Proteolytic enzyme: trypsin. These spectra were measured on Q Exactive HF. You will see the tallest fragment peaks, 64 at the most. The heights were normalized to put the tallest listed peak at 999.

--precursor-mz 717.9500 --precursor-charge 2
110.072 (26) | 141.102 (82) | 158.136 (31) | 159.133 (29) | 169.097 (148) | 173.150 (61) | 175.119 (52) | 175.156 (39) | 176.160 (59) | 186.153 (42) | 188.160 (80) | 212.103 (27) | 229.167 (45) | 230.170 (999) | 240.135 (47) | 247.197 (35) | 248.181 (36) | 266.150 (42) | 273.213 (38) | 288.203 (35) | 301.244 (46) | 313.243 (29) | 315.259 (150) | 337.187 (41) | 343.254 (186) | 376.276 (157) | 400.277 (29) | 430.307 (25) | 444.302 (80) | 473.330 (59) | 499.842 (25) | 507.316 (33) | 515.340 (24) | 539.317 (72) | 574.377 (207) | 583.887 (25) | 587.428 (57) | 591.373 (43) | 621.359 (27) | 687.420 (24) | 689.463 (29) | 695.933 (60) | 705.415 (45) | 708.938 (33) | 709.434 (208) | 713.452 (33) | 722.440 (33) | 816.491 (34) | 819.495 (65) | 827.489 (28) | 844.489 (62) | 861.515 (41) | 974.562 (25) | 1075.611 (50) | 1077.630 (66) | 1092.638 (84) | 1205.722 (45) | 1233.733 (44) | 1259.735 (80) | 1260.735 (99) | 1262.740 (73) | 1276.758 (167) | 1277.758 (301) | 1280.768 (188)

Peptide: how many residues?
8 amino acid residues.

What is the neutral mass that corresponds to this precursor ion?
1433.885 Da. Working: subtract the proton mass 1.00728 from the m/z, then multiply by 2.

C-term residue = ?
Lysine (K).

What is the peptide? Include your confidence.
1. [+229.1629]-ITFNRPTK[+229.1629] | 99%

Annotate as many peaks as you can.
376.276 [y1] | 574.377 [y3] | 1092.638 [y7] | 343.254 [b1] | 444.302 [b2] | 591.373 [b3] | 705.415 [b4] | 861.515 [b5] | 713.452 [y4-NH3] | 827.489 [y5-NH3] | 974.562 [y6-NH3] | 1075.611 [y7-NH3] | 844.489 [b5-NH3] | 315.259 [a1] | 708.938 [precursor-H2O++] | 709.434 [precursor-NH3++] | 230.170 [cleaved tag]